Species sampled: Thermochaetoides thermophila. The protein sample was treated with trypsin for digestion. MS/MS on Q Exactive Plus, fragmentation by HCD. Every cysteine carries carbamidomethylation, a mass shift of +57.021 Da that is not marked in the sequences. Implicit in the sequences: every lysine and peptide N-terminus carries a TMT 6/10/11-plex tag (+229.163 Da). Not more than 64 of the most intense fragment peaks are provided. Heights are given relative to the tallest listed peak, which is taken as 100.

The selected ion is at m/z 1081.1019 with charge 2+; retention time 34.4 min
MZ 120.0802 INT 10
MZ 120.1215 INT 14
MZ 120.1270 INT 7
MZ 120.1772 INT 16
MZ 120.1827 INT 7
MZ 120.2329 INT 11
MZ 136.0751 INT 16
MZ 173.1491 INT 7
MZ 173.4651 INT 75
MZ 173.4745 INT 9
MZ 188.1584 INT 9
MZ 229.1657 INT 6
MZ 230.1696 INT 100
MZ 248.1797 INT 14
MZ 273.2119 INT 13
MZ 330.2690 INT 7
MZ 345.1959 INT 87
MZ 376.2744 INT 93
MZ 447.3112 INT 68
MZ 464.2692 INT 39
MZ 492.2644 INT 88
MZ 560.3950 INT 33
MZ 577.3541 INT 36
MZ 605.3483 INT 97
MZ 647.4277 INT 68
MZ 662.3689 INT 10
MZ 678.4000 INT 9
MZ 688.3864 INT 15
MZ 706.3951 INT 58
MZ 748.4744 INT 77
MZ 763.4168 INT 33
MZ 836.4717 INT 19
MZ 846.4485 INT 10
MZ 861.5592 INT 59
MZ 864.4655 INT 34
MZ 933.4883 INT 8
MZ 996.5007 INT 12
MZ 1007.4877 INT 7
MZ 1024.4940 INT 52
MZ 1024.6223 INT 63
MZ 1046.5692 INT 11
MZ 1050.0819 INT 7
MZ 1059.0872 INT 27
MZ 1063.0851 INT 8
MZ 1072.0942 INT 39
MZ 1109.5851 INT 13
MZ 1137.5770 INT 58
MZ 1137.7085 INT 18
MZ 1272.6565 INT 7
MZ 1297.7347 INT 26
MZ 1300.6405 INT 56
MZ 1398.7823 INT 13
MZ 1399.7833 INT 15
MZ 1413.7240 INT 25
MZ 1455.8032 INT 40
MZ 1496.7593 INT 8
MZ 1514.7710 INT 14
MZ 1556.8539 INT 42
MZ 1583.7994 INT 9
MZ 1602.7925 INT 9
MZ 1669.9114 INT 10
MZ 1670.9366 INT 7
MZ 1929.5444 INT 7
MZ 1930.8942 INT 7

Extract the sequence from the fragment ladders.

For precursor m/z 1081.1019 and charge 2+: neutral mass 2160.189 Da.

From the C-terminus, the y series, with water plus one proton (19.018) as its origin:
y1 376.2744: +357.2566 = K(+229.16)
y2 447.3112: +71.0368 = A
y3 560.3950: +113.0838 = L/I
y4 647.4277: +87.0327 = S
y5 748.4744: +101.0467 = T
y6 861.5592: +113.0848 = L/I
y7 1024.6223: +163.0631 = Y
y8 1137.7085: +113.0862 = L/I
y9 1297.7347: +160.0262 = C(+57.02)
y10 1398.7823: +101.0476 = T
y11 1455.8032: +57.0209 = G
y12 1556.8539: +101.0507 = T
MH+ - last y ion: 604.34 = a gap of unknown composition

b ladder as read from the N-terminus, with a proton (1.007) as the base:
b1 345.1959: +344.1886 = D with the terminal +229.16
b2 492.2644: +147.0685 = F
b3 605.3483: +113.0839 = L/I
b4 706.3951: +101.0468 = T
b5 763.4168: +57.0217 = G
b6 864.4655: +101.0487 = T
b7 1024.4940: +160.0285 = C(+57.02)
b8 1137.5770: +113.0830 = L/I
b9 1300.6405: +163.0635 = Y
b10 1413.7240: +113.0835 = L/I
b11 1514.7710: +101.0470 = T

Peptide: DFLTGTCLYLTSLAK | calculated mass: 2160.191 Da. The steps do not tell L from I, so the letters chosen there are not shown by the ladders.

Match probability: 99%
Fragment ions: cleaved tag (230.17); b3 (605.35); y1 (376.27); b2 (492.26); b1 (345.20); y5 (748.47); y2 (447.31); y4 (647.43); y7 (1024.62); y6 (861.56); b4 (706.40); b8 (1137.58); b9 (1300.64); b7 (1024.49); y12 (1556.85); y11 (1455.80); parent-H2O++ (1072.09); a2 (464.27); a3 (577.35); b6 (864.47); b5 (763.42); y3 (560.40); y9 (1297.73); b10 (1413.72); a6 (836.47); y8 (1137.71); imm Y (136.08); b4-H2O (688.39); y10 isotope (1399.78); b11 (1514.77); y10 (1398.78); a8 (1109.59); a7 (996.50); b6-H2O (846.45); imm F (120.08); b12-H2O (1583.80); a4 (678.40); b11-H2O (1496.76)